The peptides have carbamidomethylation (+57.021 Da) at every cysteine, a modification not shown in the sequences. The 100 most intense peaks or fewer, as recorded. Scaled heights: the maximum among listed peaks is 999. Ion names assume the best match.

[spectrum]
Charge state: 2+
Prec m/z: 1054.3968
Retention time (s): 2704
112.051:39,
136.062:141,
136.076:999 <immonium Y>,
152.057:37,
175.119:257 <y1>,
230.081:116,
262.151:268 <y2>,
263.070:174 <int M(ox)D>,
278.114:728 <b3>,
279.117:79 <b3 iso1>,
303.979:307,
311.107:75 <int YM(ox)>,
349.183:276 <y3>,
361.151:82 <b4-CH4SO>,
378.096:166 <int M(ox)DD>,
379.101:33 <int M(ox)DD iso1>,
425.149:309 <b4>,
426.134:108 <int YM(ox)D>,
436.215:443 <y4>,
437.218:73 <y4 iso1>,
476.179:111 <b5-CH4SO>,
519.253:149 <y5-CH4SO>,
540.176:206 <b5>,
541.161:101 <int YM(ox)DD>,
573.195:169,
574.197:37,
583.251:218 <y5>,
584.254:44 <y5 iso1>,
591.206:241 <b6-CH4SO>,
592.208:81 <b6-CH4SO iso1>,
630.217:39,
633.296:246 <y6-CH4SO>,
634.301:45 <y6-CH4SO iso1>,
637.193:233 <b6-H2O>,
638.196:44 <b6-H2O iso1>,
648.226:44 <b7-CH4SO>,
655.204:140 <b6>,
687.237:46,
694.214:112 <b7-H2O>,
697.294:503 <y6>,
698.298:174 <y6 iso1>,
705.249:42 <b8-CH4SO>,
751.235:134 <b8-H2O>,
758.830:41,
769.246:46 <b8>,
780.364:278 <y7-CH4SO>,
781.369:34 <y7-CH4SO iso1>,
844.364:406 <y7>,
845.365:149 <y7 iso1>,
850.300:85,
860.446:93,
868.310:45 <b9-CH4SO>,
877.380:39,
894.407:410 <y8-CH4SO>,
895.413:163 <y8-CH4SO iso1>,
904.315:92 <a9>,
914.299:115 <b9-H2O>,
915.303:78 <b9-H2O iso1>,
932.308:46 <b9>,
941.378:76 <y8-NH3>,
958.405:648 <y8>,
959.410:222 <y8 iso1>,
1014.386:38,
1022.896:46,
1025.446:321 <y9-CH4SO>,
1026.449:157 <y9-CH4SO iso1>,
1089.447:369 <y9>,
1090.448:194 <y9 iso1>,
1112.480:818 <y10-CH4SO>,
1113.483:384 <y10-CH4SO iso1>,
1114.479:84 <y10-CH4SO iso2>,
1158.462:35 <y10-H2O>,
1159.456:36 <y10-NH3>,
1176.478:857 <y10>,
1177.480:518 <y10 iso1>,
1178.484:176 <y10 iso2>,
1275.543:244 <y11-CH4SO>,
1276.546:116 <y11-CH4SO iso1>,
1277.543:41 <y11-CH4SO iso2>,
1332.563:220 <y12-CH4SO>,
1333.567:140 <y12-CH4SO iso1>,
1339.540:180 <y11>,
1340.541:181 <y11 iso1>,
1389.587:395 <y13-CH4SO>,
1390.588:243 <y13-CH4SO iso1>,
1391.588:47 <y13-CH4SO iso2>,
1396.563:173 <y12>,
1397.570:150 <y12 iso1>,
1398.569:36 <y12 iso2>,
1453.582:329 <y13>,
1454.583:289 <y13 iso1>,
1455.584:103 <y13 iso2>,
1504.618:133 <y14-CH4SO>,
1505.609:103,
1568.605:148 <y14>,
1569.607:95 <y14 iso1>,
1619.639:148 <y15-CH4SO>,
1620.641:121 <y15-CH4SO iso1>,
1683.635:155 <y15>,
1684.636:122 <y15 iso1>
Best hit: GGYM(ox)DDGGYSMNFNM(ox)SSSR (confidence 99%)
Elemental formula: C84H122N24O34S3 | Theoretical neutral mass: 2106.7717 Da | Precursor mass error: +3.5 ppm | Bond coverage: 16 of 18 | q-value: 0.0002 | Order taken from the database: G1-Y3

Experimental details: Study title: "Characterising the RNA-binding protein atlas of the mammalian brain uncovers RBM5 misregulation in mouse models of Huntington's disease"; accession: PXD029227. Species of origin: Mus musculus. Sample details: material: brain hemisphere dissociated cells; genotype: wild type (R6/2 littermate); treatment: UV cross-linked (254 nm); extract: oligo(dT) pull-down of RNA-bound peptides; method: Q Exactive HF, C18 nanoLC, DDA. For digestion, trypsin was used. Precursors were fragmented using HCD.